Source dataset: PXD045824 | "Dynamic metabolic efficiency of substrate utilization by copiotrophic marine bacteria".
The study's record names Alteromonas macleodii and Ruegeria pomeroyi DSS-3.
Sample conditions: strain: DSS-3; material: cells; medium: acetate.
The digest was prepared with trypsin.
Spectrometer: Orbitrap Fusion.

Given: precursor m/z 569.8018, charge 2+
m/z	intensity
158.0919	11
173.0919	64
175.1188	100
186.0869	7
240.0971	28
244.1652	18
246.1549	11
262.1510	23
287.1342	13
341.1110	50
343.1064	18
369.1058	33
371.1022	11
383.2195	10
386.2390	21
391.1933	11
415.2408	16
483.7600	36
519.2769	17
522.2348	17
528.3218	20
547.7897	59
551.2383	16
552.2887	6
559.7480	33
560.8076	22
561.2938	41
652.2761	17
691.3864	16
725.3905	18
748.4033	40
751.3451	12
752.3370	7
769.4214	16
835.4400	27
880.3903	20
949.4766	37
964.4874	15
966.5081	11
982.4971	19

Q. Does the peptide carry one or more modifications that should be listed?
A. Negative.

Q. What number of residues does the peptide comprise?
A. 10 residues long.

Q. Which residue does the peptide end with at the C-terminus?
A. It is arginine (R).

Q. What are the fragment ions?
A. 175.1188 -> y1 +R, 383.2195 -> y6^2, 966.5081 -> y8 +NS, 483.7600 -> y8^2, 519.2769 -> y9^2 +A, 173.0919 -> b2 +TA, 287.1342 -> b3 +N, 964.4874 -> b9, 158.0919 -> y1-17, 415.2408 -> y3-17, 528.3218 -> y4-17, 691.3864 -> y5-17, 748.4033 -> y6-17, 835.4400 -> y7-17, 949.4766 -> y8-17, 561.2938 -> p-17^2, 186.0869 -> internal AN

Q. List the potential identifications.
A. TANSGYLTRR [99%]

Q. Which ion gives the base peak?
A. The signal at m/z 175.1188 corresponds to y1, namely the last residue (R), charge 1+.

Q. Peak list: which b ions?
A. b2, b3 and b9.

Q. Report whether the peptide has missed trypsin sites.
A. 1 (after R9).

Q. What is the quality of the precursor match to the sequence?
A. Against the calculated m/z of 569.8018, the error is 0.0 ppm.